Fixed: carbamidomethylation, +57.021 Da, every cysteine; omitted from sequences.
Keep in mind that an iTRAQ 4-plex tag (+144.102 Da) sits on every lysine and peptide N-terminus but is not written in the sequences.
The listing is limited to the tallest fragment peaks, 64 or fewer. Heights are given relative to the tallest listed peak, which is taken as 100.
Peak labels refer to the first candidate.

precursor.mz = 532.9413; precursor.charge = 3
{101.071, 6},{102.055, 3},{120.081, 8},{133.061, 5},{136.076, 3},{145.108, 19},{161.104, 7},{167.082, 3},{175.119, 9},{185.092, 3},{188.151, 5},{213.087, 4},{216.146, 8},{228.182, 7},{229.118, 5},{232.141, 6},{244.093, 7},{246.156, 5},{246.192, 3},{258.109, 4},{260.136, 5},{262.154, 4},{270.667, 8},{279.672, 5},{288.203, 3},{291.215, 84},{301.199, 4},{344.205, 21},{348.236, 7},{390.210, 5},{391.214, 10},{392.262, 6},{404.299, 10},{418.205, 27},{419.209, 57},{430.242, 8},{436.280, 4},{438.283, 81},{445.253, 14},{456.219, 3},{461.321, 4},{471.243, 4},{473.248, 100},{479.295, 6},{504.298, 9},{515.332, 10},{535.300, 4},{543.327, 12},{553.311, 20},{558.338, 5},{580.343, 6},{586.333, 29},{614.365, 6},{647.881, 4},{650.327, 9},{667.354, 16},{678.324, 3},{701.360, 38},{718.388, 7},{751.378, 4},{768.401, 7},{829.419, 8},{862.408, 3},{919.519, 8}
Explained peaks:
| m/z | ion |
|---|---|
| 291.215 | y1 +K |
| 438.283 | y2 +F |
| 553.311 | y3 +D |
| 667.354 | y4 +N |
| 768.401 | y5 +T |
| 216.146 | b1 +A |
| 344.205 | b2 +Q |
| 473.248 | b3 +E |
| 586.333 | b4 +I |
| 701.360 | b5 +D |
| 829.419 | b6 +Q |
| 535.300 | y3-H2O |
| 650.327 | y4-NH3 |
| 751.378 | y5-NH3 |
| 456.219 | b3-NH3 |
| 188.151 | a1 |
| 445.253 | a3 |
| 558.338 | a4 |
| 229.118 | ID internal |
| 244.093 | DQ internal |
| 258.109 | QE internal |
| 101.071 | imm Q |
| 102.055 | imm E |
| 120.081 | imm F |
| 145.108 | cleaved tag |
Hits:
1) AQEIDQTNDFK, probability 0.99
Mods: only the fixed ones
Formula: C63[13C]6H109N17[15N]2O24
Theoretical neutral mass: 1595.8035 Da
Precursor error: -0.9 ppm
Cleavages seen: 10 of 10
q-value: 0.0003
Neutral mass: 1595.802 Da

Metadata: Sample source (organism): Mus musculus. Sample conditions: material: sperm; itraq mix: Cmtm4 knockout and wild type. Digest: trypsin. Instrument = Q Exactive.